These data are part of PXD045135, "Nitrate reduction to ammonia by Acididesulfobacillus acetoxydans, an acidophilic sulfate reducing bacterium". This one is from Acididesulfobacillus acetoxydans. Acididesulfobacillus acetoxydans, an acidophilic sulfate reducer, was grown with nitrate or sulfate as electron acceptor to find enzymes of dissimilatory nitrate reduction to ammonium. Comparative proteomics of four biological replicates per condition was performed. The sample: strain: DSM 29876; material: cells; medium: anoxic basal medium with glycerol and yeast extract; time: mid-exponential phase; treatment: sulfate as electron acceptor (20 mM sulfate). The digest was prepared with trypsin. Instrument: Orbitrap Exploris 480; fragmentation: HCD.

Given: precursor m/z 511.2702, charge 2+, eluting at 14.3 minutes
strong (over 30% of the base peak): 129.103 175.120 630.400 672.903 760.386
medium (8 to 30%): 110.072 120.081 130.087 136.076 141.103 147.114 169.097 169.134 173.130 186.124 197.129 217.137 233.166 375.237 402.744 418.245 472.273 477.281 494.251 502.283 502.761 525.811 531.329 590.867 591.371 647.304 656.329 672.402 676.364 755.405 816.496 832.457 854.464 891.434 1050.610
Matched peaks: 175.120 = y1 | 760.386 = b6 | 375.237 = y3 | 647.304 = b5 | 217.137 = a2 | 891.434 = y7-NH3 | 502.761 = parent-NH3++
Likeliest peptide: LMMRDLSR
Confidence: 0.85
Not ruled out: none in contention
Precursor mass error: +4.9 ppm
Intensity explained: 19%
Cleavages seen: 3 of 7
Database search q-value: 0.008
Organism: Acididesulfobacillus acetoxydans
Neutral mass: 1020.526 Da
Residues the ladder does not order: L1-D5